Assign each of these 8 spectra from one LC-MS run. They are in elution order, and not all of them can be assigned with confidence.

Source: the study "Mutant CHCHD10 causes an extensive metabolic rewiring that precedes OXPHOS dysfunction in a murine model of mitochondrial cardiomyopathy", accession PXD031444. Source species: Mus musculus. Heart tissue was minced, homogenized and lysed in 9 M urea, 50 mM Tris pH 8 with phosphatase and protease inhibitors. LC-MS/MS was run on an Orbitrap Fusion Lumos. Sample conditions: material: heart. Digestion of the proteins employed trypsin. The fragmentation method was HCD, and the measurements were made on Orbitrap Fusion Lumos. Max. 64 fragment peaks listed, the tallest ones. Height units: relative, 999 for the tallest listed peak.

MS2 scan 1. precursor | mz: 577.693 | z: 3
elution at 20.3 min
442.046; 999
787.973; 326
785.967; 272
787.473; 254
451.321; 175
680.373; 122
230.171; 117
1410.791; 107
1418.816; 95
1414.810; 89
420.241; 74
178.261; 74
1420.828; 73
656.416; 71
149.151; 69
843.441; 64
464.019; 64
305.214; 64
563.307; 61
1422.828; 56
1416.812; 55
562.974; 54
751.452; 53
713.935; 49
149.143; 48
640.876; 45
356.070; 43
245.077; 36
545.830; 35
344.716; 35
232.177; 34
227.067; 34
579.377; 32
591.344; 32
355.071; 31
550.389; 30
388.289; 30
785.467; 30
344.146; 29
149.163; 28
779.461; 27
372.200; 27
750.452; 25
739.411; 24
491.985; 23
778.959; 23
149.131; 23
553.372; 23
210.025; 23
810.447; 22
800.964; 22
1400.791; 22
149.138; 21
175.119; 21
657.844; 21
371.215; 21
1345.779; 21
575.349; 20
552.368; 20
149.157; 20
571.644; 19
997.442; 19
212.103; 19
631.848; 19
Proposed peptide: (tmtpro)-DASGNK(tmtpro)VK(tmtpro), probability 0.30 or other, probability 0.70
Assigned peaks: 305.214 whole tag, 420.241 b1, 451.321 y1, 550.389 y2, 591.344 b6^2, 640.876 b7^2, 656.416 y7^2

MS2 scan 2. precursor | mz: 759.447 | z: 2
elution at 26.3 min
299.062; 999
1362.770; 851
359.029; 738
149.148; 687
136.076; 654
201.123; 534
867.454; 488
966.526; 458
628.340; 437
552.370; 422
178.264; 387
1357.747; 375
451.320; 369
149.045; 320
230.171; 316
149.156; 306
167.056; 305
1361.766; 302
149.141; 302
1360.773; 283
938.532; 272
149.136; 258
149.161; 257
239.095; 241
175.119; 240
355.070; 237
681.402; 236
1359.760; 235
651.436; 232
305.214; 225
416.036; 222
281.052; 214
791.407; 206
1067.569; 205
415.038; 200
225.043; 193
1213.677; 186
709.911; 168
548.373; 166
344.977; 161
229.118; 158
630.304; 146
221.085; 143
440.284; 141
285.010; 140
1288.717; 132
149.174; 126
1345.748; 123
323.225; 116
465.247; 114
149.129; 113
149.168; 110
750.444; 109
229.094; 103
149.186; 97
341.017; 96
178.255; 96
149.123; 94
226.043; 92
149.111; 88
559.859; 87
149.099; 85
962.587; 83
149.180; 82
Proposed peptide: not identified

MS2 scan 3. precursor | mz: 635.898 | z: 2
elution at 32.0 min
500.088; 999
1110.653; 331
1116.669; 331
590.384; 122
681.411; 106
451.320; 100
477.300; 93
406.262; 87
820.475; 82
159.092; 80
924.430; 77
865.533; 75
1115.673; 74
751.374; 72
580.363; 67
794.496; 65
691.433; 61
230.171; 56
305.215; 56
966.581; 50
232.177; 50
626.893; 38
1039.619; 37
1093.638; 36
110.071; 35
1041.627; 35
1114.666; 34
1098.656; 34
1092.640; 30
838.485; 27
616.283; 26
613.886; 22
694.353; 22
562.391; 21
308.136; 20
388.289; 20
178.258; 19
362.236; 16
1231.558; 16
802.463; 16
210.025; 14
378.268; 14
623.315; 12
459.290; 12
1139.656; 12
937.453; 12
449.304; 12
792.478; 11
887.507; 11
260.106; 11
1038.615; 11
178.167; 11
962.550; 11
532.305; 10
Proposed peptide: (tmtpro)-TAIPAQPLR, probability 0.25 or other, probability 0.75
Assigned peaks: 305.215 whole tag, 378.268 a1, 406.262 b1, 449.304 a2, 459.290 b2-18, 477.300 b2, 562.391 a3, 590.384 b3, 626.893 precursor-18^2, 681.411 y6, 794.496 y7, 865.533 y8, 966.581 b7-17

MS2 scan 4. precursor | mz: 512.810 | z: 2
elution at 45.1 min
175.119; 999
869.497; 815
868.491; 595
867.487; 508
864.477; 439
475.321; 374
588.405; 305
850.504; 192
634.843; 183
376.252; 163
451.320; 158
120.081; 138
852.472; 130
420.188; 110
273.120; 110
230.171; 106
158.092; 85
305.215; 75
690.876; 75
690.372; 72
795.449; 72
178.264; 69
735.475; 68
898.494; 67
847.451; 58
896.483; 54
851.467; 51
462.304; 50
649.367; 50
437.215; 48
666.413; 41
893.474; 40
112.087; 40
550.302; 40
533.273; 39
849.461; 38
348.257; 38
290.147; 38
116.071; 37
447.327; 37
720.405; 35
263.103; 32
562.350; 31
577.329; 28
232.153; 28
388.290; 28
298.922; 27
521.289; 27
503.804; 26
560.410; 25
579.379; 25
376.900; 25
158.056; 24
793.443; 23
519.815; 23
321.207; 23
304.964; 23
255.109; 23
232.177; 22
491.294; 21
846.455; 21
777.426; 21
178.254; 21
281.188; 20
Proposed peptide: no peptide assigned

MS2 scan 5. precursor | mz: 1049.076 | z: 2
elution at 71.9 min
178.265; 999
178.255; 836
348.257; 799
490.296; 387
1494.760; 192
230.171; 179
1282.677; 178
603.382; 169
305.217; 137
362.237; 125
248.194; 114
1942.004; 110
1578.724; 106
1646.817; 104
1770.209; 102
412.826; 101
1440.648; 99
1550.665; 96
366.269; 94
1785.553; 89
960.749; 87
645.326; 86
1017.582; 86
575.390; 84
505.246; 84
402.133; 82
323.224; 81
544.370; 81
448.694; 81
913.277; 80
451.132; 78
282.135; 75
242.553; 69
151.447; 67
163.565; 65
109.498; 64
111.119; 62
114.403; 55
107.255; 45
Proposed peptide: no confident match

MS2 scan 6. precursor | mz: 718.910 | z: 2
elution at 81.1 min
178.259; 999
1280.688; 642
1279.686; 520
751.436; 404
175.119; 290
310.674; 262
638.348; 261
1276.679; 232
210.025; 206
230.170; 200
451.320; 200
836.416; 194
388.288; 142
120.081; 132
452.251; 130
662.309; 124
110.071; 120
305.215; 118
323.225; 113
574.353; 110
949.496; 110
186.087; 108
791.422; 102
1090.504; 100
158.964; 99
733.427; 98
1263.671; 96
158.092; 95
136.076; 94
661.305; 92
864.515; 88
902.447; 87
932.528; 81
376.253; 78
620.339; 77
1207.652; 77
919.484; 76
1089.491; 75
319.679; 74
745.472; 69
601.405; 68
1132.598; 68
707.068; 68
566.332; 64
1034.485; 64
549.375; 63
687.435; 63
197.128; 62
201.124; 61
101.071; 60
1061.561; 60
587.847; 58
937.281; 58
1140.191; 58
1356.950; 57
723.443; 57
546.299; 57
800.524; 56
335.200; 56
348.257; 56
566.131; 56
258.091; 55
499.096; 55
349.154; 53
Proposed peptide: (tmtpro)-AEAMEILLSR, probability 0.75 or other, probability 0.25
Assigned peaks: 158.092 y1-17, 175.119 y1, 305.215 whole tag, 348.257 a1, 376.253 b1, 601.405 y5, 836.416 b5, 932.528 y8, 949.496 b6, 1061.561 y9

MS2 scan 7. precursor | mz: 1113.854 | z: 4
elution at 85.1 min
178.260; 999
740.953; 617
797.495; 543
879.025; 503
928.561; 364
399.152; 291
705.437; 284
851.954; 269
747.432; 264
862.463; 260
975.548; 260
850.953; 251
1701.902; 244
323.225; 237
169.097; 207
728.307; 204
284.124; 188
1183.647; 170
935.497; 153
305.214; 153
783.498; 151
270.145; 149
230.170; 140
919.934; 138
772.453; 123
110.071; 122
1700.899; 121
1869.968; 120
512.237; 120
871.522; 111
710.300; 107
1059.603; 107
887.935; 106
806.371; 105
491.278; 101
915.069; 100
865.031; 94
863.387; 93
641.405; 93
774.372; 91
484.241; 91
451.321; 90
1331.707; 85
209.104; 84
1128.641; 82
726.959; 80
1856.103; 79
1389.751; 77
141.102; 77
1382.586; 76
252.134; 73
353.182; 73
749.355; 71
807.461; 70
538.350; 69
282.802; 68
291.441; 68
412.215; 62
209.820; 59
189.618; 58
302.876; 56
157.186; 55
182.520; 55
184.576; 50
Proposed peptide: unidentified
Several fragments fit a peptide of similar m/z: (tmtpro)-K(tmtpro)GSITSVQAIYVPADDLTDPAPATTFAHLDATTVLSR, charge 4, m/z 1113.60; its peaks: 747.432 y7, 862.463 y8, 975.548 y9, 1183.647 y11, 1700.899 y16, 1856.103 b12

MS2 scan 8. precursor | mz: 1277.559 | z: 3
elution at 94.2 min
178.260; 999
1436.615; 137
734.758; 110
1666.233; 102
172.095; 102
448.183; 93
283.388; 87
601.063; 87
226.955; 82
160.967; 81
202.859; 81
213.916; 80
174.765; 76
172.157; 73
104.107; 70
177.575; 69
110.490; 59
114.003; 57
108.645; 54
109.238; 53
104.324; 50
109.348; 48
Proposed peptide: not identified